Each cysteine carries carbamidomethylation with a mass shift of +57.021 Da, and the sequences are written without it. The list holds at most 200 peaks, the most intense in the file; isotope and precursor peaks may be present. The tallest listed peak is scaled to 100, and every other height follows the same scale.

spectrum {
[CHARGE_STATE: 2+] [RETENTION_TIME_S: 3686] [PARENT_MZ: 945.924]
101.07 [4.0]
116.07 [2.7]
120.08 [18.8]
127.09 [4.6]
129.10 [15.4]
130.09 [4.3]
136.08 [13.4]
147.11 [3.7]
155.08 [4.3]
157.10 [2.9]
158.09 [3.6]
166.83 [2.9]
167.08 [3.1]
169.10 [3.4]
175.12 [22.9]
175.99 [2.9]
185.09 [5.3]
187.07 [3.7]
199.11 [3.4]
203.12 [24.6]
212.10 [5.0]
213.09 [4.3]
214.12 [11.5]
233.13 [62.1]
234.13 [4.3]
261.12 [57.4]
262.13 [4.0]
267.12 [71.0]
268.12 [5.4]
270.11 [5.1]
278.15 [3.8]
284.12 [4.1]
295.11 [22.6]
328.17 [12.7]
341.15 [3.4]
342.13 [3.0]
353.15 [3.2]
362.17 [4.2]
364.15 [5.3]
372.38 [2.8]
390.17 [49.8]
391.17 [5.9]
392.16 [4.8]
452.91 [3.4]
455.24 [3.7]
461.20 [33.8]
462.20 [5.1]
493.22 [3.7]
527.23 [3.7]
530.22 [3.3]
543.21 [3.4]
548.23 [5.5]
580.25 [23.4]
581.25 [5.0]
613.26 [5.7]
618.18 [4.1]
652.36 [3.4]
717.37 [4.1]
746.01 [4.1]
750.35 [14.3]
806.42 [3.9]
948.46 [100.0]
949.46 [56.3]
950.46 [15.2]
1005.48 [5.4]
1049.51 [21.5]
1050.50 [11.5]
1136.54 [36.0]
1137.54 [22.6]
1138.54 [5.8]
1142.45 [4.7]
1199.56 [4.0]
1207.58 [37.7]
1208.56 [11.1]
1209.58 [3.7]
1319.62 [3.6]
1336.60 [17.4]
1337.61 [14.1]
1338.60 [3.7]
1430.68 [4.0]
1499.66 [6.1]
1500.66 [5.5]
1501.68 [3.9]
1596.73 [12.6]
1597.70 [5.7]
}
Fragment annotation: y1 +R at 175.12, y4 +ASC at 493.22, y5 +S at 580.25, y7 +GI at 750.35, y9 +PT at 948.46, y10 +T at 1049.51, y11 +S at 1136.54, y12 +A at 1207.58, y13 +E at 1336.60, y14 +Y at 1499.66, y15 +P at 1596.73, b2 +M[Oxidation]F at 295.11, b3 +P at 392.16, y1-NH3 at 158.09, b3-CH4SO at 328.17, a2 at 267.12, int. TP at 199.11, int. PY-CO at 233.13, int. PY at 261.12, int. YEA at 364.15, int. PYE at 390.17, int. PYEA at 461.20, int. PYEAS at 548.23, immonium F at 120.08, immonium Y at 136.08, int. PY-CO 13C at 234.13, int. PY 13C at 262.13, a2 13C at 268.12, int. PYE 13C at 391.17, int. PYEA 13C at 462.20, y5 13C at 581.25, y9 13C at 949.46, y9 13C2 at 950.46, y11 13C at 1137.54, y11 13C2 at 1138.54, y13 13C at 1337.61, y14 13C at 1500.66
Candidates:
1. M[Oxidation]FPYEASTPTGISASCR [near certain]
Modified residues: oxidation on M1
Calculated mass: 1889.8288 Da
Intensity explained: 77%
Bond coverage: 11 of 16
Source protein: Lamina-associated polypeptide 2, isoforms beta/gamma (TMPO, P42167)

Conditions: Biological source: Homo sapiens. Conditions of this sample: material: primary macrophages; treatment: influenza A virus infection (H3N2 Udorn); time: 6 h; extract: phosphopeptide enrichment (iron affinity); method: Q Exactive positive DDA top10 HCD, 110 min gradient. MS/MS fragmentation: HCD.